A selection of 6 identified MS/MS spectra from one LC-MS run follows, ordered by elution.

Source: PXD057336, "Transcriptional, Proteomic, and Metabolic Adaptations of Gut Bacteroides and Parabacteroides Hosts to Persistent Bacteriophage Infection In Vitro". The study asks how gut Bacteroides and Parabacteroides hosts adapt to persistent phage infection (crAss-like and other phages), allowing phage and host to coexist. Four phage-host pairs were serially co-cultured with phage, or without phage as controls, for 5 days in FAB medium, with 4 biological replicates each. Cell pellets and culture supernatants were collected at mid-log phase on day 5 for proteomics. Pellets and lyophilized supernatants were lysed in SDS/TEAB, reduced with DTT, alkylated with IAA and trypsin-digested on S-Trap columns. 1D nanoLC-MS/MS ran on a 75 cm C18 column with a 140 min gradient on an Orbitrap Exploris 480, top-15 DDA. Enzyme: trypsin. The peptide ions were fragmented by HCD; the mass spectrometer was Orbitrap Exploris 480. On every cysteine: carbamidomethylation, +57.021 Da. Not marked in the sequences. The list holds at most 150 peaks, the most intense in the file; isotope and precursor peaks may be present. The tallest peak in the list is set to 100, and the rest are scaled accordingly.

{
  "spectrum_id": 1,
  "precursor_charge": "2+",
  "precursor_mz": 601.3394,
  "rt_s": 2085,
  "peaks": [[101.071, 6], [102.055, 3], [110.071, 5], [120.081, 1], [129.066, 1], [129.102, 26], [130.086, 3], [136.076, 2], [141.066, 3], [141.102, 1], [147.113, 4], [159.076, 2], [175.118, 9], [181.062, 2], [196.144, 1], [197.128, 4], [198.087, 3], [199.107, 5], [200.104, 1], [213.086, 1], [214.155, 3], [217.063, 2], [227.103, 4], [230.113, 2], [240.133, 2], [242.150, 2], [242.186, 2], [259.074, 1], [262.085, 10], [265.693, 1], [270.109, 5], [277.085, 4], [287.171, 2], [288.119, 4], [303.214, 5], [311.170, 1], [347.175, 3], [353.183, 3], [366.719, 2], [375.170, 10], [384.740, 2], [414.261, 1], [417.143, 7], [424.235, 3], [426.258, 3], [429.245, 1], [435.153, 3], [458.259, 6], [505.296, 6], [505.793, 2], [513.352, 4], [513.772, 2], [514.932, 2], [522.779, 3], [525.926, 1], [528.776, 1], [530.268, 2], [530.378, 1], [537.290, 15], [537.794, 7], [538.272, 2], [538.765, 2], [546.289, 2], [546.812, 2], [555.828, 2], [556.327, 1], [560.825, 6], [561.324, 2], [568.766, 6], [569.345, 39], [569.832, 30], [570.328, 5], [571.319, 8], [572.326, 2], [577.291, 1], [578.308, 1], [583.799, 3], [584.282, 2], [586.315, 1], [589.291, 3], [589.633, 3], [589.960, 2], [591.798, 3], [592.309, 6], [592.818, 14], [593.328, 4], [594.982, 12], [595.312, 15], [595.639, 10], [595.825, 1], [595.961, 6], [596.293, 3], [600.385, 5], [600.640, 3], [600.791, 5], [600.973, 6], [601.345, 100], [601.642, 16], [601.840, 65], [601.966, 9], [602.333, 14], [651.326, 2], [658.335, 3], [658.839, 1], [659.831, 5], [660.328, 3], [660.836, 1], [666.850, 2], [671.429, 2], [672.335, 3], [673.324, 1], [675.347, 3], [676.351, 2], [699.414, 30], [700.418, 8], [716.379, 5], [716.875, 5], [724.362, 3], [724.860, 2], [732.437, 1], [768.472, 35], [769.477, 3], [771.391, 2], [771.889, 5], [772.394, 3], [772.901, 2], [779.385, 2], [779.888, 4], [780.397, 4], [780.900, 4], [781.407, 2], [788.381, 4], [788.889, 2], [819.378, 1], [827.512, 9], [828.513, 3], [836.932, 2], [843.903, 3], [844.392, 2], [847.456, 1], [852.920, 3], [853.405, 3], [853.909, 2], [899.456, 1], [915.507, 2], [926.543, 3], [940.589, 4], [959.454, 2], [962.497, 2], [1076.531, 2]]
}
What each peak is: 147.113: y_1, 303.214: y_2, 513.352: y_4, 827.512: y_7, 414.261: y_7(2+), 940.589: y_8, 262.085: b_2, 375.170: b_3, 899.456: b_8, 129.102: y_1-H2O, 130.086: y_1-NH3, 198.087: b_2-CH4SO, 311.170: b_3-CH4SO, 584.282: b_5-H2O, 347.175: a_3, 592.818: precursor-NH3(2+), 828.513: y_7 iso1
Possible identities:
1. M(ox)NIINSPIRK: highly likely, 90%
Order not fixed by the main ion series: M1-N2, I4-S6, P7-I8

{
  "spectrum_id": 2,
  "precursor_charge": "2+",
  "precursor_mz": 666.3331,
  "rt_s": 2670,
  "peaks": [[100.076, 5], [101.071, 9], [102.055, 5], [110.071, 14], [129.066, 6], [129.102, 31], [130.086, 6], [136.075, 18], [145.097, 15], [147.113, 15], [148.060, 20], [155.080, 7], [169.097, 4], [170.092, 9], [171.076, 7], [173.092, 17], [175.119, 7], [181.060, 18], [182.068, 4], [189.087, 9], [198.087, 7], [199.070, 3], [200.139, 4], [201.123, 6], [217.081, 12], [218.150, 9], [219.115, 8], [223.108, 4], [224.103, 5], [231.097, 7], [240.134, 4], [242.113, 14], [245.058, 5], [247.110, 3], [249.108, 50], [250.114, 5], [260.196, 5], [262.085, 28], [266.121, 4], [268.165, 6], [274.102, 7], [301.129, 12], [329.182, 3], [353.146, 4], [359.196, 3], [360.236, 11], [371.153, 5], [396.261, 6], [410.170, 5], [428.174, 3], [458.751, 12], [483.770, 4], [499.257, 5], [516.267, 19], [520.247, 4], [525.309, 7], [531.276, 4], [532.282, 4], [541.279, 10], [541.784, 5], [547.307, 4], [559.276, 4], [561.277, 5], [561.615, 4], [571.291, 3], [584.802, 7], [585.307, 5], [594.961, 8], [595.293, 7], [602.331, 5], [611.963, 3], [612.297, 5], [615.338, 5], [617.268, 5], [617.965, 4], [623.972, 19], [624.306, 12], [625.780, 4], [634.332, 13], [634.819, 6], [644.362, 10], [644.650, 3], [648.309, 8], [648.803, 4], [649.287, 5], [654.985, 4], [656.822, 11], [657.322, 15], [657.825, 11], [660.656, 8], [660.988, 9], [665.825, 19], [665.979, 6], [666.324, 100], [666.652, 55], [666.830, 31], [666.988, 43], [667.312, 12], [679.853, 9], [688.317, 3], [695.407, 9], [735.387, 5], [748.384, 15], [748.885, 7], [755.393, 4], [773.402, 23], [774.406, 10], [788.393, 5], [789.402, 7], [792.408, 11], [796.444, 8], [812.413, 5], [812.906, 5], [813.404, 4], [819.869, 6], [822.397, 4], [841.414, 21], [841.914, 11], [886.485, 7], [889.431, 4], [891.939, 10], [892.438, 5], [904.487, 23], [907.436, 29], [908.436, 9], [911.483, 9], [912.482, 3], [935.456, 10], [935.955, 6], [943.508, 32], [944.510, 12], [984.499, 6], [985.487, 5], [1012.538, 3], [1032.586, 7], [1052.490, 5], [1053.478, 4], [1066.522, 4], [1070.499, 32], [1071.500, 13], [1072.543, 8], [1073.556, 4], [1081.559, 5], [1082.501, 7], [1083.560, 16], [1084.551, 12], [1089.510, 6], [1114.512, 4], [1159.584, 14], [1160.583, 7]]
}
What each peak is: 148.060: y_1, 249.108: y_2, 516.267: y_5, 644.362: y_6, 773.402: y_7, 886.485: y_8, 943.508: y_9, 1072.543: y_10, 1159.584: y_11, 173.092: b_2, 559.276: b_6, 688.317: b_7, 984.499: b_10, 1083.560: b_11, 231.097: y_2-H2O, 755.393: y_7-H2O, 571.291: y_11-H2O(2+), 155.080: b_2-H2O, 242.113: b_3-H2O, 371.153: b_4-H2O, 428.174: b_5-H2O, 145.097: a_2, 531.276: a_6, 268.165: int. PAV, 274.102: int. SEG, 396.261: int. KPAV, 102.055: E immonium, 250.114: y_2 iso1, 774.406: y_7 iso1, 944.510: y_9 iso1, 1073.556: y_10 iso1, 1160.583: y_11 iso1
Possible identities:
1. ATSEGIEKPAVTE: highly likely, 90%
Order not fixed by the main ion series: A1-T2, P9-A10

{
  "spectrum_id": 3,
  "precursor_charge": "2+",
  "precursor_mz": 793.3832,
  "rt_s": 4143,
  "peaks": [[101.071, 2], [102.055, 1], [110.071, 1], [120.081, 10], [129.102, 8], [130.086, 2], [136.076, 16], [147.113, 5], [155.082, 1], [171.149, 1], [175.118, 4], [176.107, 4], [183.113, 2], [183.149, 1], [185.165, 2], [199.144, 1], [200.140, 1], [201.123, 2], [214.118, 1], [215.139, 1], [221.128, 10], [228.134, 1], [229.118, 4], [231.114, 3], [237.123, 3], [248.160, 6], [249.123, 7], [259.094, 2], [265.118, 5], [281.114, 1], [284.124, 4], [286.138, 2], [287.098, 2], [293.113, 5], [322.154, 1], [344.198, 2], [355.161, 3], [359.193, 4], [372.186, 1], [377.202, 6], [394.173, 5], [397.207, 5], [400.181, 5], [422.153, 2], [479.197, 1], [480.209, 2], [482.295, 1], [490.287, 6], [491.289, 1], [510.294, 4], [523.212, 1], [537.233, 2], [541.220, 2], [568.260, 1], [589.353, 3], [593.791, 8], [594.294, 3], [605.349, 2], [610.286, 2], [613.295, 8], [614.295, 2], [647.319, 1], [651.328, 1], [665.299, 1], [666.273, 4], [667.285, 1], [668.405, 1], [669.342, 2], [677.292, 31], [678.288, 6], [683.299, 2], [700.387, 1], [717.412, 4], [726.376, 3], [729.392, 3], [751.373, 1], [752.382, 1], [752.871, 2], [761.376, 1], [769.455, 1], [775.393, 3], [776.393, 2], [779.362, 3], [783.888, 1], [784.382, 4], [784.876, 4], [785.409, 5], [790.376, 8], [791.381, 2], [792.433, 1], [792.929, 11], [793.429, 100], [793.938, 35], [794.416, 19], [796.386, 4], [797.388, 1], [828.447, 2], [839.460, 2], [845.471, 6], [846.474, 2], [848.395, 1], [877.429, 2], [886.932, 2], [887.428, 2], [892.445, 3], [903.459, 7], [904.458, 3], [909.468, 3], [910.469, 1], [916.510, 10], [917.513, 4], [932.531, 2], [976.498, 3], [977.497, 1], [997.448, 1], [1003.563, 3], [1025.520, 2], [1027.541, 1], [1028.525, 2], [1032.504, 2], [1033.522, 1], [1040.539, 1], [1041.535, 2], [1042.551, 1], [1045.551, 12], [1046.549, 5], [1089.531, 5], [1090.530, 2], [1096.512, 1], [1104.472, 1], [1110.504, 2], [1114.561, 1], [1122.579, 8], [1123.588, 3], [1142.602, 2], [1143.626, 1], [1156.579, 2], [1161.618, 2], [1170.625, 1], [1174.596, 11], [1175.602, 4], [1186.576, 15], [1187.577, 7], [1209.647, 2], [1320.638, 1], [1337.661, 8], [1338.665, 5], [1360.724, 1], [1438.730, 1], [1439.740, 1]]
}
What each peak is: 147.113: y_1, 248.160: y_2, 377.202: y_3, 490.287: y_4, 589.353: y_5, 717.412: y_6, 845.471: y_7, 916.510: y_8, 1045.551: y_9, 1174.596: y_10, 1337.661: y_11, 249.123: b_2, 129.102: y_1-H2O, 130.086: y_1-NH3, 359.193: y_3-H2O, 700.387: y_6-NH3, 828.447: y_7-NH3, 1027.541: y_9-H2O, 1028.525: y_9-NH3, 1156.579: y_10-H2O, 1320.638: y_11-NH3, 231.114: b_2-H2O, 394.173: b_3-H2O, 523.212: b_4-H2O, 221.128: a_2, 784.382: precursor-H2O(2+), 422.153: int. YEE, 101.071: Q immonium, 102.055: E immonium, 120.081: F immonium, 136.076: Y immonium, 491.289: y_4 iso1, 784.876: precursor-H2O(2+) iso1, 846.474: y_7 iso1, 917.513: y_8 iso1, 1046.549: y_9 iso1, 1175.602: y_10 iso1, 1338.665: y_11 iso1
Possible identities:
1. FTYEEAQQVIETK: highly likely, 90%
Order not fixed by the main ion series: F1-T2

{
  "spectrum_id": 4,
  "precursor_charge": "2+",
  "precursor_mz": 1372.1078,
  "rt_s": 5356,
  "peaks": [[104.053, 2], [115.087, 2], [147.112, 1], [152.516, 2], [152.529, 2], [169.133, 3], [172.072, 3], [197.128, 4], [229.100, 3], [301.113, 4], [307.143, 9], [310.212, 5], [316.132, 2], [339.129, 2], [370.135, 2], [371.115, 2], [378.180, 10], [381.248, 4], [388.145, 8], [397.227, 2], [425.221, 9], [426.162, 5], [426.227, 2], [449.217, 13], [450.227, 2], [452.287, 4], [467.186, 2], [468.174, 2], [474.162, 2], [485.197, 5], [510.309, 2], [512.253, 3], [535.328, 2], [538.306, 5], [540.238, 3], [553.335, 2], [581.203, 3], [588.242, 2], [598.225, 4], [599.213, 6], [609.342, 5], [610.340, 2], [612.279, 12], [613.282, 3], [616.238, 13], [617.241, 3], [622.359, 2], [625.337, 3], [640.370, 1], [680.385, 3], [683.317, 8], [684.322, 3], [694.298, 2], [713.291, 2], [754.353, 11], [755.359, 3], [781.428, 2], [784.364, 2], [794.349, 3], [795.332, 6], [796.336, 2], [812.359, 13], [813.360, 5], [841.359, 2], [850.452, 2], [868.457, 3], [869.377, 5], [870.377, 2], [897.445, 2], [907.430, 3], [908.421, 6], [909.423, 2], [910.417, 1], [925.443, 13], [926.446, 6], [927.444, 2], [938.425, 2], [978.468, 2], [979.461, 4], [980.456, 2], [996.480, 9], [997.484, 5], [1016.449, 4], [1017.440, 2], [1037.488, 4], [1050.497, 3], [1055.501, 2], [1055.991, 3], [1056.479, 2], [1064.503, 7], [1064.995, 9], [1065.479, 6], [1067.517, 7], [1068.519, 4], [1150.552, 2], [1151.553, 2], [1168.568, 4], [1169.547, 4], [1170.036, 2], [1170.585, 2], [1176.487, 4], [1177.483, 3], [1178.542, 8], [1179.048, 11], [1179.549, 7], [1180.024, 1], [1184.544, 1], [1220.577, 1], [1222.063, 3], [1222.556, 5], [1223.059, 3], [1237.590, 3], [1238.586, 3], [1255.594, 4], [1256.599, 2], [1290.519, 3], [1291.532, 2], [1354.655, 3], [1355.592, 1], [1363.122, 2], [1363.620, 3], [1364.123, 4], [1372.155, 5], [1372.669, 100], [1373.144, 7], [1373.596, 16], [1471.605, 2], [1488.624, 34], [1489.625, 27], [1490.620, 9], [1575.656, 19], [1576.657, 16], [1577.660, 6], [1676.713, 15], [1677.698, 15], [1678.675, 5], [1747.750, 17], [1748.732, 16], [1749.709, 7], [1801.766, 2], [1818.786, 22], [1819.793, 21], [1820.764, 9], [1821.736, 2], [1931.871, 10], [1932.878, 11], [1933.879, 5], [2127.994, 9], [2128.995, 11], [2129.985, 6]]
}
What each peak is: 147.112: y_1, 307.143: y_2, 378.180: y_3, 449.217: y_4, 612.279: y_5, 683.317: y_6, 754.353: y_7, 869.377: y_8, 1016.449: y_9, 1176.487: y_10, 1290.519: y_11, 1488.624: y_13, 1575.656: y_14, 1676.713: y_15, 1747.750: y_16, 1818.786: y_17, 1931.871: y_18, 2127.994: y_20, 1064.503: y_20(2+), 1178.542: y_22(2+), 1222.063: y_23(2+), 172.072: b_2, 301.113: b_3, 388.145: b_4, 485.197: b_5, 616.238: b_6, 713.291: b_7, 812.359: b_8, 925.443: b_9, 996.480: b_10, 1067.517: b_11, 1168.568: b_12, 1255.594: b_13, 1471.605: y_13-NH3, 370.135: b_4-H2O, 371.115: b_4-NH3, 467.186: b_5-H2O, 468.174: b_5-NH3, 598.225: b_6-H2O, 599.213: b_6-NH3, 794.349: b_8-H2O, 795.332: b_8-NH3, 907.430: b_9-H2O, 908.421: b_9-NH3, 978.468: b_10-H2O, 979.461: b_10-NH3, 1050.497: b_11-NH3, 1150.552: b_12-H2O, 1237.590: b_13-H2O, 588.242: a_6, 784.364: a_8, 897.445: a_9, 169.133: int. PV-CO, 197.128: int. PV, 229.100: int. PM, 310.212: int. PVI, 316.132: int. SPM, 381.248: int. PVIA, 425.221: int. PMPV, 452.287: int. PVIAA, 538.306: int. PMPVI, 553.335: int. PVIAAT, 609.342: int. PMPVIA, 104.053: M immonium, 426.227: int. PMPV iso1, 610.340: int. PMPVIA iso1, 613.282: y_5 iso1, 617.241: b_6 iso1, 684.322: y_6 iso1, 755.359: y_7 iso1, 796.336: b_8-NH3 iso1, 813.360: b_8 iso1, 870.377: y_8 iso1, 909.423: b_9-NH3 iso1, 926.446: b_9 iso1, 927.444: b_9 iso2, 997.484: b_10 iso1, 1068.519: b_11 iso1, 1151.553: b_12-H2O iso1, 1177.483: y_10 iso1, 1179.048: y_22(2+) iso1, 1179.549: y_22(2+) iso2, 1222.556: y_23(2+) iso1, 1223.059: y_23(2+) iso2, 1238.586: b_13-H2O iso1, 1256.599: b_13 iso1, 1291.532: y_11 iso1, 1489.625: y_13 iso1, 1490.620: y_13 iso2, 1576.657: y_14 iso1, 1577.660: y_14 iso2, 1819.793: y_17 iso1, 1932.878: y_18 iso1, 1933.879: y_18 iso2, 2128.995: y_20 iso1, 2129.985: y_20 iso2
Possible identities:
1. NGESPMPVIAATSPTNCFDAAYAACK: almost certain, 99%
Order not fixed by the main ion series: N1-G2, P14-T15

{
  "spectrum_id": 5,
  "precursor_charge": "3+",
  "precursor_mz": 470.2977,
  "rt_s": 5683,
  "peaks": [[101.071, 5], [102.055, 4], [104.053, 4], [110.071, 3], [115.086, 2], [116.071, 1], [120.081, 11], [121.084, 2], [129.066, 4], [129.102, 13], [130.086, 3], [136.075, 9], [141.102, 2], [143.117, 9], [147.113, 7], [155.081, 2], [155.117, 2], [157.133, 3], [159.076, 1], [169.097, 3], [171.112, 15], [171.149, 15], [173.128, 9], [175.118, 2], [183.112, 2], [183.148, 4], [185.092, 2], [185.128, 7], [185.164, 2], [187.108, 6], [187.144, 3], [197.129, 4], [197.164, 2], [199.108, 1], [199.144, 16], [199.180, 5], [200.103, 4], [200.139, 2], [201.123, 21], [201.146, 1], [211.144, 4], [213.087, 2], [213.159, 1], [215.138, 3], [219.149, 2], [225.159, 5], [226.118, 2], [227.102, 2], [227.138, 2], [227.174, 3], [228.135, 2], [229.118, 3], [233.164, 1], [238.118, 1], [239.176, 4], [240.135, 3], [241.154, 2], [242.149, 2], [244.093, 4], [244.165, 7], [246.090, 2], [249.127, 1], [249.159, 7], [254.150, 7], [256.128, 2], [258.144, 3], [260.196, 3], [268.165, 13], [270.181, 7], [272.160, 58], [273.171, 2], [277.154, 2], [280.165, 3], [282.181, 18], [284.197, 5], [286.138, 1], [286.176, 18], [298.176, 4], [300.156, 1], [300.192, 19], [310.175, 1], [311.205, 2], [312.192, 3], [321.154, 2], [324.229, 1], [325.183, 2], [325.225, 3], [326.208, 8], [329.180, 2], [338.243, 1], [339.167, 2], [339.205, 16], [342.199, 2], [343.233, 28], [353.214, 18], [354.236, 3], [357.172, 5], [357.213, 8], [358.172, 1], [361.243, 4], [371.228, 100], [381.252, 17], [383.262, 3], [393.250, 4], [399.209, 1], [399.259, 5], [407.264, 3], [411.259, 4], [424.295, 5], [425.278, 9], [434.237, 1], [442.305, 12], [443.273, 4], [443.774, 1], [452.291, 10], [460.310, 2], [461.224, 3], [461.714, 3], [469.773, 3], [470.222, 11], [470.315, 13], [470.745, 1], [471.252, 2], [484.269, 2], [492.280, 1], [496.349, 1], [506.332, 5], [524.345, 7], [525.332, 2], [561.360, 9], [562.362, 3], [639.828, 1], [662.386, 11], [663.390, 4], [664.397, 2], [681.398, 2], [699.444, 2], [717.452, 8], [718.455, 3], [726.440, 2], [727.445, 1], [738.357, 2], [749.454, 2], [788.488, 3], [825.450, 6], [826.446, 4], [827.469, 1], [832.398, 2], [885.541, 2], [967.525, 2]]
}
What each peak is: 147.113: y_1, 260.196: y_2, 361.243: y_3, 460.310: y_4, 561.360: y_5, 717.452: y_7, 788.488: y_8, 885.541: y_9, 443.273: y_9(2+), 211.144: b_2, 324.229: b_3, 411.259: b_4, 524.345: b_5, 749.454: b_8, 129.102: y_1-H2O, 130.086: y_1-NH3, 343.233: y_3-H2O, 442.305: y_4-H2O, 699.444: y_7-H2O, 393.250: b_4-H2O, 506.332: b_5-H2O, 183.148: a_2, 383.262: a_4, 496.349: a_5, 443.774: y_9(2+) iso1, 562.362: y_5 iso1, 718.455: y_7 iso1
Possible identities:
1. LPISIPAGVTVTLK: highly likely, 90%
Order not fixed by the main ion series: L1-P2

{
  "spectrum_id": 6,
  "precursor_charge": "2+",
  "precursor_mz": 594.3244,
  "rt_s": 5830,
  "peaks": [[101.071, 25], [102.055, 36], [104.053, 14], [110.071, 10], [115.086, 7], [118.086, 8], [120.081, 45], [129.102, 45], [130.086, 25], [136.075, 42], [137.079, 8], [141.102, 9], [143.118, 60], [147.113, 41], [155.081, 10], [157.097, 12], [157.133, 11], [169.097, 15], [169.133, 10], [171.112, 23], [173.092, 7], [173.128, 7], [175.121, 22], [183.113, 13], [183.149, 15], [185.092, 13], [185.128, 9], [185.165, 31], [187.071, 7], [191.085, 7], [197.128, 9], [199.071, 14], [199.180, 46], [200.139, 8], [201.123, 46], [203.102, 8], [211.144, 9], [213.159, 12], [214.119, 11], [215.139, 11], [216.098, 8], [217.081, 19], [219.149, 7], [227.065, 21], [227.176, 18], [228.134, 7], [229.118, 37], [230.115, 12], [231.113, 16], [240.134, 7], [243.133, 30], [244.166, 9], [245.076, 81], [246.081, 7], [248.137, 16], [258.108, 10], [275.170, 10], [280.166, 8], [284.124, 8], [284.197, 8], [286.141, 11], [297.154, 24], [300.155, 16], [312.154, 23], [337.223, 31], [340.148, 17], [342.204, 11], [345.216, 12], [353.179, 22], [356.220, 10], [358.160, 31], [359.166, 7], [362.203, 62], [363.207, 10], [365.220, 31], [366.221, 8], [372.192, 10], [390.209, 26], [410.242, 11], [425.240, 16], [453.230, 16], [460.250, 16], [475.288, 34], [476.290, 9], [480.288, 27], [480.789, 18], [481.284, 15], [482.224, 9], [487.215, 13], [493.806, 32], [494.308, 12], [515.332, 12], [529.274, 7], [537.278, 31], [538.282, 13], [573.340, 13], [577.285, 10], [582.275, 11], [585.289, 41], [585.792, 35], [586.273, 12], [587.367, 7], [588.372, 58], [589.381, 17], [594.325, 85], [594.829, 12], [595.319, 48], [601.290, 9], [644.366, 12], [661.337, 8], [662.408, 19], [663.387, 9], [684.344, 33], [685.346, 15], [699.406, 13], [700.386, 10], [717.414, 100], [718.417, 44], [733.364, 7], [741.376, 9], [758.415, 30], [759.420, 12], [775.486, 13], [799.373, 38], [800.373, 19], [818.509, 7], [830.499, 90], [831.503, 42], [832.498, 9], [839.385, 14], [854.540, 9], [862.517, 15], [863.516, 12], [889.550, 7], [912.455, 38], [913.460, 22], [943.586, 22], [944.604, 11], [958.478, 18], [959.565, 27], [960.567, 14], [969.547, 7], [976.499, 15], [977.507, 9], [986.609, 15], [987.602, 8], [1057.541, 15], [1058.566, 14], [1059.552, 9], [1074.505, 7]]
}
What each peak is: 147.113: y_1, 275.170: y_2, 362.203: y_3, 475.288: y_4, 588.372: y_5, 717.414: y_6, 830.499: y_7, 943.586: y_8, 245.076: b_2, 358.160: b_3, 129.102: y_1-H2O, 130.086: y_1-NH3, 699.406: y_6-H2O, 700.386: y_6-NH3, 227.065: b_2-H2O, 340.148: b_3-H2O, 453.230: b_4-H2O, 582.275: b_5-H2O, 102.055: a_1, 217.081: a_2, 594.325: precursor(2+), 342.204: int. DIL, 356.220: int. ILE, 101.071: Q immonium, 246.081: b_2 iso1, 359.166: b_3 iso1, 363.207: y_3 iso1, 476.290: y_4 iso1, 589.381: y_5 iso1, 594.829: precursor(2+) iso1, 718.417: y_6 iso1, 831.503: y_7 iso1, 832.498: y_7 iso2
Possible identities:
1. EDILELLSQK: highly likely, 90%
Order not fixed by the main ion series: E1-D2
Probable second peptide in the scan: QFLDFFGTGR, 2+, precursor 594.29. Ions: 390.209: y_4, 537.278: y_5, 684.344: y_6, 799.373: y_7, 912.455: y_8